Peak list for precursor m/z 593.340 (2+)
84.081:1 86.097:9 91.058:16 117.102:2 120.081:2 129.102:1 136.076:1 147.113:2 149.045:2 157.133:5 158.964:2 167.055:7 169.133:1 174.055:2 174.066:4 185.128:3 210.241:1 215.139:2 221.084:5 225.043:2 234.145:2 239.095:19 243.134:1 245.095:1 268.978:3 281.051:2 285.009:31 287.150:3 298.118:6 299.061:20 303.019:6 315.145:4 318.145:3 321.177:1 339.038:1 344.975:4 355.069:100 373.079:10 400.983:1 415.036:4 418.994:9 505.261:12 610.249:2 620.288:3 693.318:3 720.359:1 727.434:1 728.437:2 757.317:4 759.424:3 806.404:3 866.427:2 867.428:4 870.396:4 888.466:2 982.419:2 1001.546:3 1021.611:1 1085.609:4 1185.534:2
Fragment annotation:
m/z 84.08: Imm-K-NH3
m/z 86.10: Imm-L/I
m/z 129.10: y_1-H2O
m/z 147.11: y_1
m/z 157.13: a_2
m/z 185.13: b_2
m/z 759.42: y_7
m/z 888.47: y_8
m/z 1001.55: y_9
Top hit: AILEADAELLK
How sure: probable
Mods: none | Calculated monoisotopic mass: 1184.6653 Da | Matched intensity: 8% | Bond coverage: 4 of 10 | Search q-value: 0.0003 | From protein: pyruvate, phosphate dikinase (ppdK, A0A2K5AQT5) | Position in protein: 686-696 | Measured neutral mass: 1184.665 Da | Stretches of unproven order: A1-I2, A5-L10

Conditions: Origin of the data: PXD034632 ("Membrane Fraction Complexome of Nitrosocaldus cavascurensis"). The sample was taken from Candidatus Nitrosocaldus cavascurensis. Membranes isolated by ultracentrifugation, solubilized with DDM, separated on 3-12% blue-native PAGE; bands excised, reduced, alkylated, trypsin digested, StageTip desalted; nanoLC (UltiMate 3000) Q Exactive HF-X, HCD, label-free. Sample conditions: material: cell membrane fraction; medium: freshwater medium with 1 mM ammonium chloride and 1 mM pyruvate; setting: bioreactor batch culture at 68 °C, pH 7.0; extract: n-dodecyl-beta-D-maltoside solubilized membrane proteins, blue-native PAGE gel bands. Proteins were digested with trypsin. Charge deconvolution was applied to those fragments whose charge was readable.